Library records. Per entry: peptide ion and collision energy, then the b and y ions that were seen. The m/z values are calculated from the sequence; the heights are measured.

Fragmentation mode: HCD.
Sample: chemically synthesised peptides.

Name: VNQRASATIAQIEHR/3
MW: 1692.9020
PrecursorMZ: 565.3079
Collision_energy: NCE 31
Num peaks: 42
156.593 29 y2²⁺
175.119 222 y1
214.119 46 b2
221.114 7 y3²⁺
277.656 75 y4²⁺
312.178 374 y2
328.677 20 b6²⁺
341.685 97 y5²⁺
364.196 33 b7²⁺
377.204 306 y6²⁺
414.720 216 b8²⁺
433.746 102 y7²⁺
441.220 485 y3
471.262 107 b9²⁺
484.270 58 y8²⁺
498.278 48 b4
506.780 101 b10²⁺
519.788 12 y9²⁺
554.305 734 y4
563.304 11 y10²⁺
569.315 29 b5
570.810 63 b11²⁺
598.823 11 y11²⁺
627.352 18 b12²⁺
656.347 61 b6
676.873 18 y12²⁺
682.363 762 y5
727.385 213 b7
740.903 59 y13²⁺
753.400 999 y6
760.402 19 b14²⁺
797.924 141 y14²⁺
828.432 813 b8
866.484 145 y7
941.516 246 b9
967.532 40 y8
1012.553 180 b10
1038.569 7 y9
1125.601 7 y10
1140.612 97 b11
1253.696 5 b12
1382.739 16 b13

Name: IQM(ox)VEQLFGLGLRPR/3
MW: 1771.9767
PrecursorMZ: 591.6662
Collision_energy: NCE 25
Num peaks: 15
175.119 5 y1
242.150 275 b2
272.172 5 y2
299.693 4 y5²⁺
384.746 20 y7²⁺
389.185 66 b3
458.280 33 y8²⁺
488.254 23 b4
514.822 41 y9²⁺
578.851 84 y10²⁺
617.296 7 b5
643.372 222 y11²⁺
692.907 308 y12²⁺
766.424 999 y13²⁺
830.454 113 y14²⁺

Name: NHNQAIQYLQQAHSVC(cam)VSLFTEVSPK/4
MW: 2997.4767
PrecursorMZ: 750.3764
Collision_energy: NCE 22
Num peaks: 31
147.113 86 y1
244.166 159 y2
331.198 204 y3
339.670 58 b6²⁺
403.699 87 b7²⁺
404.216 210 y7²⁺
430.266 75 y4
460.758 106 y8²⁺
485.230 173 b8²⁺
541.773 116 b9²⁺
545.266 51 b14³⁺
559.309 125 y5
578.289 59 b15³⁺
631.632 105 b16³⁺
660.356 503 y6
683.358 63 y12²⁺
693.666 266 b18³⁺
731.705 177 y19³⁺
780.383 98 b20³⁺
806.390 123 b7
807.425 999 y7
817.395 65 b14²⁺
866.929 390 b15²⁺
920.509 263 y8
946.945 260 b16²⁺
958.980 140 y17²⁺
996.479 250 b17²⁺
1007.541 277 y9
1039.995 196 b18²⁺
1096.537 146 b19²⁺
1097.054 284 y19²⁺

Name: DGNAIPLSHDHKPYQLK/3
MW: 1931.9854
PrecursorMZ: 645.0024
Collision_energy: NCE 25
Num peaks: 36
147.113 4 y1
173.056 15 b2
260.197 5 y2
287.099 99 b3
324.689 1 y5²⁺
358.136 239 b4
388.255 2 y3
388.737 3 y6²⁺
457.266 50 y7²⁺
471.220 74 b5
514.780 1 y8²⁺
551.319 1 y4
568.273 1 b6
579.270 1 b11²⁺
583.309 5 y9²⁺
626.825 26 y10²⁺
643.318 10 b12²⁺
648.372 33 y5
681.357 1 b7
683.367 11 y11²⁺
731.894 999 y12²⁺
768.389 1 b8
776.466 5 y6
788.436 145 y13²⁺
823.954 75 y14²⁺
837.405 1 b15²⁺
880.976 11 y15²⁺
893.947 3 b16²⁺
905.448 1 b9
909.487 1 y16²⁺
913.525 11 y7
1020.474 9 b10
1028.552 3 y8
1165.611 1 y9
1252.643 1 y10
1462.780 1 y12

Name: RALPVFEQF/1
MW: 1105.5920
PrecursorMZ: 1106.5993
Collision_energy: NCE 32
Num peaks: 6
341.230 332 b3
537.351 152 b5
766.377 508 y6
813.462 999 b7
879.461 159 y7
941.520 498 b8

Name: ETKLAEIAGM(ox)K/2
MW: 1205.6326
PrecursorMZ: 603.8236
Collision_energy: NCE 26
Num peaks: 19
147.113 130 y1
231.098 25 b2
294.148 38 y2
351.170 244 y3
359.193 147 b3
422.207 304 y4
472.277 285 b4
488.778 699 y9²⁺
535.291 326 y5
539.302 584 y10²⁺
543.314 103 b5
664.333 372 y6
672.356 100 b6
735.371 999 y7
785.440 95 b7
848.455 878 y8
913.499 35 b9
976.550 145 y9
1060.534 72 b10

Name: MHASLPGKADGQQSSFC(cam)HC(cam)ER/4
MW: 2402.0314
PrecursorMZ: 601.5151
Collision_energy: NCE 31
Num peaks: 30
175.119 197 y1
201.089 38 y4³⁺
269.107 999 b2
301.129 80 y4²⁺
340.144 224 b3
381.145 79 y5²⁺
427.176 78 b4
447.237 68 b9²⁺
454.679 70 y6²⁺
464.192 154 y3
498.195 60 y7²⁺
504.750 143 b10²⁺
540.260 247 b5
570.576 62 y14³⁺
621.934 859 y16³⁺
659.628 77 y17³⁺
688.639 144 y18³⁺
694.334 136 b7
698.280 313 y11²⁺
712.318 521 y19³⁺
755.794 330 y12²⁺
758.004 189 y20³⁺
761.282 168 y5
791.312 378 y13²⁺
855.360 62 y14²⁺
883.870 81 y15²⁺
908.350 89 y6
932.397 428 y16²⁺
995.382 95 y7
1082.414 103 y8

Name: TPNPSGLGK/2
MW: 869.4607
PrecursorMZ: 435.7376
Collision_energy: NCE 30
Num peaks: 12
147.113 159 y1
199.108 283 b2
204.134 165 y2
279.666 75 y6²⁺
336.687 79 y7²⁺
374.240 92 y4
385.214 931 y8²⁺
461.272 79 y5
554.257 39 b6
558.325 999 y6
672.367 439 y7
769.420 123 y8

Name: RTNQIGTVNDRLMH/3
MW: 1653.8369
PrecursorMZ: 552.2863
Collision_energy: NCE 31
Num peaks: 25
156.077 999 y1
250.632 65 b4²⁺
278.655 92 y4²⁺
287.117 65 y2
307.174 34 b5²⁺
335.685 44 b6²⁺
372.199 50 b3
386.209 76 b7²⁺
393.190 72 y6²⁺
442.724 60 y7²⁺
493.248 67 y8²⁺
500.258 430 b4
521.759 51 y9²⁺
556.302 30 y4
613.342 97 b5
628.329 165 b11²⁺
670.363 146 b6
684.871 184 b12²⁺
749.875 41 y13²⁺
750.391 911 b13²⁺
771.411 141 b7
785.372 289 y6
884.441 109 y7
985.488 61 y8
1042.510 184 y9